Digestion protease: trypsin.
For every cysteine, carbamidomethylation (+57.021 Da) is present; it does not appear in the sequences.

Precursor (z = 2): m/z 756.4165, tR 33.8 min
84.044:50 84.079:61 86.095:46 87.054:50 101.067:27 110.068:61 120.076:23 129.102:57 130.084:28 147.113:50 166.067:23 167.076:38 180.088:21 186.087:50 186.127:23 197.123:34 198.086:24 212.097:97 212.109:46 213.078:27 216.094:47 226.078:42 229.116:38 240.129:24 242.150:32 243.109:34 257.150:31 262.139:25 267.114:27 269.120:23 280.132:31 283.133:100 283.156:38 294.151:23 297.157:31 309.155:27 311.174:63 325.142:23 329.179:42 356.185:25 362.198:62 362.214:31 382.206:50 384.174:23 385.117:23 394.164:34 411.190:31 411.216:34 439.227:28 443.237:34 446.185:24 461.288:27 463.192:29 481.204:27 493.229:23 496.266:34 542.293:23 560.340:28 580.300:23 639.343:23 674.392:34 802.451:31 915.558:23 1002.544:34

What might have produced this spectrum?
VPNAQSLQNVVSQK
Estimated confidence: 0.99
Runners-up: nothing close

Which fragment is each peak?
147.113 → y1
362.198 → y3
461.288 → y4
560.340 → y5
674.392 → y6
802.451 → y7
915.558 → y8
1002.544 → y9
197.123 → b2
311.174 → b3
382.206 → b4
129.102 → y1-H2O
130.084 → y1-NH3
294.151 → b3-NH3
493.229 → b5-NH3
329.179 → QSL internal
84.044 → Imm-Q-NH3
84.079 → Imm-K-NH3
86.095 → Imm-L/I
87.054 → Imm-N